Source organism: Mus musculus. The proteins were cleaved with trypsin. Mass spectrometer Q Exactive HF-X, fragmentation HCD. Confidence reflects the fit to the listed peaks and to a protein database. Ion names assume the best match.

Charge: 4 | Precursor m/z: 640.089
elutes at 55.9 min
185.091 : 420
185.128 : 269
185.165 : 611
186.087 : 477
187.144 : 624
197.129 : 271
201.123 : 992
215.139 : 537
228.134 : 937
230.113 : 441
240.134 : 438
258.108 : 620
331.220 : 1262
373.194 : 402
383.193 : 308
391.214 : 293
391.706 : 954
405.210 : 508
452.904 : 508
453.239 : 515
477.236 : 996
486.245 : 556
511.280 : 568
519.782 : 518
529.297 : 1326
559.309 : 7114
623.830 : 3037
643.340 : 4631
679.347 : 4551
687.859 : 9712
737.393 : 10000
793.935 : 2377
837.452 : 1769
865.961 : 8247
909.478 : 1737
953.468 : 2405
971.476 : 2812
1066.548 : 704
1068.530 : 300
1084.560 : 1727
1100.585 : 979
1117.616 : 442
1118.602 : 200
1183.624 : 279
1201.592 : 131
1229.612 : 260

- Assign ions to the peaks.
  331.22 = y2 +RR, 1117.62 = y9, 559.31 = y9(2+), 623.83 = y10(2+) +E, 687.86 = y11(2+) +Q, 737.39 = y12(2+) +V, 793.94 = y13(2+) +L, 837.45 = y14(2+) +S, 865.96 = y15(2+) +G, 909.48 = y16(2+) +S, 529.30 = b5, 643.34 = b6 +N, 971.48 = b10, 486.25 = b10(2+), 1084.56 = b11 +L, 1183.62 = b12 +V, 1100.59 = y9-NH3, 679.35 = y11-NH3(2+), 405.21 = b8-H2O(2+), 953.47 = b10-H2O, 477.24 = b10-H2O(2+), 1066.55 = b11-H2O, 185.09 = int PS, 185.13 = int LA, 201.12 = int SL, 228.13 = int VQ, 230.11 = int QE-CO, 258.11 = int QE

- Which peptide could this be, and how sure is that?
  KSLAENPSGSLVQEPFQLATERR, 0.99

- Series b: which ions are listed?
  b5, b6, b10, b11 and b12.